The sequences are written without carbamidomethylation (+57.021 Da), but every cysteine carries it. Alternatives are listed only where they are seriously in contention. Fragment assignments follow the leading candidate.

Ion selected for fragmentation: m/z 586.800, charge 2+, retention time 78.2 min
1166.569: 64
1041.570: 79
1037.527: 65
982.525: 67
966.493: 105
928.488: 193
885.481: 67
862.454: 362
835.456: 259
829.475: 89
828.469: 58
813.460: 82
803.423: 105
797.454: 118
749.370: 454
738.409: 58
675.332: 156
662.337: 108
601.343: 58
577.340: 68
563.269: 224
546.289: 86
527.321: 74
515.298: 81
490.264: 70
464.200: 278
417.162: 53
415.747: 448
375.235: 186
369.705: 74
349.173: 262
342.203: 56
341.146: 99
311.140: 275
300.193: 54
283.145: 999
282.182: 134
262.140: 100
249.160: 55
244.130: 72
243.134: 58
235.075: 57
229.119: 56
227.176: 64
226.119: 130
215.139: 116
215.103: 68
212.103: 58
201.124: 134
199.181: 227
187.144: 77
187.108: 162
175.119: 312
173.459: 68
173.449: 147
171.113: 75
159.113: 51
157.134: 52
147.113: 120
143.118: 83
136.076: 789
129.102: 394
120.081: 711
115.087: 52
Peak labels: y1 147.113 | y2 262.140 | y3 349.173 | y4 464.200 | y5 563.269 | y6 662.337 | y7 749.370 | y8 862.454 | b2 311.140 | y1-18 129.102 | y2-18 244.130 | a2 283.145 | int(SV-28) 159.113 | int(SV) 187.108 | int(IS) 201.124 | int(VD) 215.103 | int(ISV-18) 282.182 | int(ISV) 300.193 | int(VDSD) 417.162 | F immonium 120.081 | Y immonium 136.076
Call: FYISVVDSDK
ID confidence: 90%
Formula: C54H81N11O18 | Intensity explained: 56% | Measured neutral mass: 1171.585 Da | Stretches of unproven order: F1-Y2

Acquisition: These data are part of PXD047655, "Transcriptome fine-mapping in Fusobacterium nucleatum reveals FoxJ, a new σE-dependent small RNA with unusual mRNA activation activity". The sample comes from Fusobacterium nucleatum subsp. nucleatum ATCC 23726. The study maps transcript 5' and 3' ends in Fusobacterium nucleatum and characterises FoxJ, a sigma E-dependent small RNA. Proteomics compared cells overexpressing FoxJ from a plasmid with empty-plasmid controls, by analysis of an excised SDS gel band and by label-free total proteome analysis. Sample conditions: strain: ATCC 23726; material: cells; genome: NZ_CP028109.1. Peptides were generated by digestion with trypsin. Setup: Orbitrap Fusion, HCD.